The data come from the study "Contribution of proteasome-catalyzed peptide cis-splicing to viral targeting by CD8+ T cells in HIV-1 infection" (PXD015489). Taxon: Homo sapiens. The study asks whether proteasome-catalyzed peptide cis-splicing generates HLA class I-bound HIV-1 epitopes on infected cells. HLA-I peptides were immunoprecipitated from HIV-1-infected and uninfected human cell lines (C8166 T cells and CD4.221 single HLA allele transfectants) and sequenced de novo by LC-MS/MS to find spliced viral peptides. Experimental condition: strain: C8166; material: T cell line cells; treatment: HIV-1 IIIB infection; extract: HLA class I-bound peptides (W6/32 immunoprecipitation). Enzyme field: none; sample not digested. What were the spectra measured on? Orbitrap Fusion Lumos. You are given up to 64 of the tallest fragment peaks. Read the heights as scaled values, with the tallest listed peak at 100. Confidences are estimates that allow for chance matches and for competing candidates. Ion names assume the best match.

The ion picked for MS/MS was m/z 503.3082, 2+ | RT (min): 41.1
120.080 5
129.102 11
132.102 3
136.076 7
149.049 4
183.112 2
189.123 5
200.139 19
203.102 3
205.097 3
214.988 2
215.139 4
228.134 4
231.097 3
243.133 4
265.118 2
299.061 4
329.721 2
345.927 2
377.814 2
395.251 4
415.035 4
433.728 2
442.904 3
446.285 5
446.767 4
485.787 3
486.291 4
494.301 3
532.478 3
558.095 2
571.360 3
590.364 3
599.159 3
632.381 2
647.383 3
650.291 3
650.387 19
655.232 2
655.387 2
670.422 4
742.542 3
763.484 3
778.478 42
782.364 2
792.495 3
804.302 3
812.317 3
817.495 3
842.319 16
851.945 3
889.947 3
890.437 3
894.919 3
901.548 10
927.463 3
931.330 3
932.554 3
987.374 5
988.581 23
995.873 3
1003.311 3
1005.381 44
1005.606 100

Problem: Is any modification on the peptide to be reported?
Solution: Modifications to report: none.

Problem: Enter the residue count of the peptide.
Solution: It contains 9 residues.

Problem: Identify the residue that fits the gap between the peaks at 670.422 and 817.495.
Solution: The distance between the peaks is 147.073, which fits the residue mass of phenylalanine (F), 147.068.

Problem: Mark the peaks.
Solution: 132.102 y1 +L, 189.123 y2 +G, 650.387 y6, 778.478 y7 +K, 446.285 y8 2+ +L, 228.134 b2 +NL, 571.360 b5 +KSK, 670.422 b6 +V, 817.495 b7 +F, 632.381 y6-H2O, 200.139 a2, 494.301 precursor-H2O 2+, 1005.606 precursor, 120.080 Imm-F

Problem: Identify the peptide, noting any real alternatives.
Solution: NLKSKVFGL 0.99